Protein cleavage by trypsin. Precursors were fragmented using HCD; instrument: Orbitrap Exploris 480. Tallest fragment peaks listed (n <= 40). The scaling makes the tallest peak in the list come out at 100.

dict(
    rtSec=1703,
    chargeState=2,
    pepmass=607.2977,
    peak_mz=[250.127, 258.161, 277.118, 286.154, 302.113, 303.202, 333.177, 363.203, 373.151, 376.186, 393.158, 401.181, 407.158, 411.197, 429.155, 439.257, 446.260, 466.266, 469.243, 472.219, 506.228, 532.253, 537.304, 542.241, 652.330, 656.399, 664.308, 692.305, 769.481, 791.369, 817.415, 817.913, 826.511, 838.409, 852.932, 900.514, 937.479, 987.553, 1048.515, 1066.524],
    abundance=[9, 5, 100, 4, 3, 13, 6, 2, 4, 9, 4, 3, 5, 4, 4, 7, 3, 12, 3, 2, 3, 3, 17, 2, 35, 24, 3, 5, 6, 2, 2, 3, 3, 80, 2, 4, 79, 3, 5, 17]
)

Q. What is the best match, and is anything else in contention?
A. FEVWDAYGVK 99%

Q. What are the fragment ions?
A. {"b2": 277.12, "y7": 838.41, "y8": 937.48, "y6": 652.33, "y5": 537.30, "y9": 1066.52, "y3": 303.20, "y4": 466.27, "b3": 376.19, "int. DAYG": 407.16, "y9-H2O": 1048.52, "int. VW-CO": 258.16, "y7-NH3^2": 411.20, "int. VW": 286.15, "int. WDA": 373.15, "int. VWD": 401.18, "int. WD": 302.11, "y8^2": 469.24, "int. VWDA": 472.22}

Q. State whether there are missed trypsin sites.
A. It has none.

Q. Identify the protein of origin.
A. 3-hydroxyacyl-CoA dehydrogenase (MXAN_5136, Q1D233), residues 396 to 405.